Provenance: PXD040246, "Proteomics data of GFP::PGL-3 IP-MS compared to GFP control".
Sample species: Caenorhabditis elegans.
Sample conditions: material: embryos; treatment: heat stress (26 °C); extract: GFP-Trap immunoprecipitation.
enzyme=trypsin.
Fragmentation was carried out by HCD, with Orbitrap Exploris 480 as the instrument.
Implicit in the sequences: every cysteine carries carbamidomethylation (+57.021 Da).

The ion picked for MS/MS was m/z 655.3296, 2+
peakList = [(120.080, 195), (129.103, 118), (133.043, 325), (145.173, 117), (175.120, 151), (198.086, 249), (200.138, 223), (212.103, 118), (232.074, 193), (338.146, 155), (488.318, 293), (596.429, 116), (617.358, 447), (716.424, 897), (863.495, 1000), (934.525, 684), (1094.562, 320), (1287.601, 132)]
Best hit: GSACAFVESILR (0.99)
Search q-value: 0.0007; Source protein: Putative folylpolyglutamate synthase (F25B5.6, Q09509); Order not shown by the fragments: G1-A3, S9-L11
What each peak is:
y1: 175.120
y4: 488.318
y5: 617.358
y6: 716.424
y7: 863.495
y8: 934.525
y9: 1094.562
b3-H2O: 198.086
int. AC: 232.074
imm(F): 120.080
imm(C(cam)): 133.043